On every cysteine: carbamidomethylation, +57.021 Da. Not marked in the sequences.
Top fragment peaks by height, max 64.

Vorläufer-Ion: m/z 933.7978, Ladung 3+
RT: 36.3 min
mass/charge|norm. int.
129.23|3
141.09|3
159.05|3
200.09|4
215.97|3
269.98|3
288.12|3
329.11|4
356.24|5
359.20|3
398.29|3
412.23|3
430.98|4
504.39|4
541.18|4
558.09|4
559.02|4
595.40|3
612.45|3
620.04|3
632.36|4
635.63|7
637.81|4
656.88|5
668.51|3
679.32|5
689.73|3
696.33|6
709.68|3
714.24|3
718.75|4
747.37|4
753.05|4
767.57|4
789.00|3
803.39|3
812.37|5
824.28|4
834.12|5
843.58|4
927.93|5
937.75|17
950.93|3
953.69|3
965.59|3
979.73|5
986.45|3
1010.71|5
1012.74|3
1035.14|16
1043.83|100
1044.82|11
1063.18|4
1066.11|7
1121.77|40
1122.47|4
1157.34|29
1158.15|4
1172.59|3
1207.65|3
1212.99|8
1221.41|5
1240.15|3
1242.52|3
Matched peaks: b2-H2O at 141.09, b2 at 159.05, b3 at 288.12, y3 at 329.11, b4 at 359.20, b6-NH3 at 541.18, b13^2+ at 612.45, b8 at 714.24, y14^2+ at 789.00, y17^2+ at 937.75, y19^2+ at 1043.83, y21^2+ at 1121.77, y22^2+ at 1157.34
Potential peptides:
* GTEAQAGVPDLLAPHSESTQSTHRPGR (0.90)
Modified residues: none; Monoisotopic mass: 2798.3696 Da; Error: +0.7 ppm; Explained intensity: 49%; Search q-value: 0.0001; Observed mass: 2798.372 Da; Order taken from the database: G1-T2, G7-V8, P9-D10, L11-A13, P14-R24, P25-R27

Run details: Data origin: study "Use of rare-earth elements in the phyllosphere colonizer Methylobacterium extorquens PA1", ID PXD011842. The sample material stems from Methylorubrum extorquens PA1. Sample conditions: strain: PA1; material: bacterial cells. Protease used: trypsin. Peptides were fragmented with HCD and the spectra were recorded on Orbitrap Fusion. MS2 resolution: low (0.5 m/z tolerance).